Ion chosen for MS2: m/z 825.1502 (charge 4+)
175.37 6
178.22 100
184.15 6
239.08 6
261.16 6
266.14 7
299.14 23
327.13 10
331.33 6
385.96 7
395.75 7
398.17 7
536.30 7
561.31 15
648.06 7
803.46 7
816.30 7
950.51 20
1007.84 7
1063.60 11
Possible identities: {"YYAVNYPLRDGIDDESYEAIFK(gg)PVMSK": "60%"}
What each peak is: 299.14 (a2), 327.13 (b2), 398.17 (b3), 561.31 (y5), 803.46 (y6), 950.51 (y7), 1063.60 (y8)

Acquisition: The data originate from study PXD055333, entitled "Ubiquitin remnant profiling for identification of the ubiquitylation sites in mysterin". The sample originates from Homo sapiens. Conditions of this sample: strain: HEK293T; material: cells; extract: K-ε-GG ubiquitin remnant peptide enrichment. Proteins were cut into peptides with trypsin. Acquisition details: instrument Orbitrap Fusion Lumos, fragmentation HCD.